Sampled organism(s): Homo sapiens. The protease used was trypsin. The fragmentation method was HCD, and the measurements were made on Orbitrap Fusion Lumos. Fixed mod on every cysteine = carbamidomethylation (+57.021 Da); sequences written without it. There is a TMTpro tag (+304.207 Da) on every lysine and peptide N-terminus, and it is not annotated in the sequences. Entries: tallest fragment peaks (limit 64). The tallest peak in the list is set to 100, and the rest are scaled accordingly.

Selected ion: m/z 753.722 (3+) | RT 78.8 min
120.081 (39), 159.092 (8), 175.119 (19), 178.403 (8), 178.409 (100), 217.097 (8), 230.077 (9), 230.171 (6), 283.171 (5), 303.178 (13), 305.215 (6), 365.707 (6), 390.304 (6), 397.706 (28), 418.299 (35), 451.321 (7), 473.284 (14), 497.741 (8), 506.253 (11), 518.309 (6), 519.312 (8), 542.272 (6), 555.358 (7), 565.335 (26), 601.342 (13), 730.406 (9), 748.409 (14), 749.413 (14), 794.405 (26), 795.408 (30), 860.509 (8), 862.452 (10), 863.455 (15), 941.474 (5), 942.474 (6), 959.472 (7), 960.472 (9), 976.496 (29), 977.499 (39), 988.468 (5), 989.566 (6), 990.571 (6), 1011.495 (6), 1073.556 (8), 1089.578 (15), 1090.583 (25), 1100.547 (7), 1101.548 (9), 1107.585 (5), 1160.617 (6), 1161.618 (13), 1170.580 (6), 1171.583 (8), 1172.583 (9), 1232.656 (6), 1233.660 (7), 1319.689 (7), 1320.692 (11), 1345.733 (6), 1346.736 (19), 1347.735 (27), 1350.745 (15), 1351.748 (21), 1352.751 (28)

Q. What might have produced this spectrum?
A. LM[+15.9949]NDFSAALNNFQAVQR, 0.99

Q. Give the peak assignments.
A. immonium F = 120.08 | y1 = 175.12 | y2 = 303.18 | intact tag = 305.22 | a1 = 390.30 | b1 = 418.30 | y4 = 473.28 | b2 = 565.34 | y5 = 601.34 | b4-CH4SO = 730.41 | y6 = 748.41 | b4 = 794.41 | y7 = 862.45 | b5 = 941.47 | b5 isotope = 942.47 | y8-NH3 = 959.47 | y8-NH3 isotope = 960.47 | y8 = 976.50 | y9 = 1089.58 | y10 = 1160.62 | b8 = 1170.58 | b8 isotope = 1171.58 | b8 2nd isotope = 1172.58

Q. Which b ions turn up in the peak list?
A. b1, b2, b4, b5 and b8.